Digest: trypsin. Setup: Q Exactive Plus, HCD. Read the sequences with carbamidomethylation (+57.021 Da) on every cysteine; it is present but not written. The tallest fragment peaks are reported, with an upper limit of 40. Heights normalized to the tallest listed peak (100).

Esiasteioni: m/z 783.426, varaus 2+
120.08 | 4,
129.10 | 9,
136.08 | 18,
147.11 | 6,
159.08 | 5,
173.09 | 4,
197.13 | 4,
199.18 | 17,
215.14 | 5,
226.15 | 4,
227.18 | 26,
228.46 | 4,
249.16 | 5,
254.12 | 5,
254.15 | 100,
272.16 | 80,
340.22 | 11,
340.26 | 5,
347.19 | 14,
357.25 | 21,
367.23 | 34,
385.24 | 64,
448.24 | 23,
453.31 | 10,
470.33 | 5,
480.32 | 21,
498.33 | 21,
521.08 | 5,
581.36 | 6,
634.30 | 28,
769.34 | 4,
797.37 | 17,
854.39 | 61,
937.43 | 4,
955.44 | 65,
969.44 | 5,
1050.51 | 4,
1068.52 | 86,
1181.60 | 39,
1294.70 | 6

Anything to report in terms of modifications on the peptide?
No, there is none to report.

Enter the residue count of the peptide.
15 residues in total.

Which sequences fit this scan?
GTILILTGYGETAEK (prob. 99%)

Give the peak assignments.
129.10 -> y1-H2O, 136.08 -> immonium Y, 147.11 -> y1, 159.08 -> b2, 173.09 -> internal-TA, 197.13 -> internal-TI-H2O, 199.18 -> internal-IL-CO, 215.14 -> internal-TI, 227.18 -> internal-IL, 254.15 -> b3-H2O, 272.16 -> b3, 340.26 -> internal-ILI, 347.19 -> y3, 357.25 -> a4, 367.23 -> b4-H2O, 385.24 -> b4, 448.24 -> y4, 470.33 -> a5, 480.32 -> b5-H2O, 498.33 -> b5, 634.30 -> y6, 797.37 -> y7, 854.39 -> y8, 937.43 -> y9-H2O, 955.44 -> y9, 1050.51 -> y10-H2O, 1068.52 -> y10, 1181.60 -> y11, 1294.70 -> y12

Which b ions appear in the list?
b2, b3, b4 and b5.

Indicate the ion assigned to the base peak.
Identity of m/z 254.15: b3-H2O - the first 3 residues (GTI), charge 1+ after loss of water.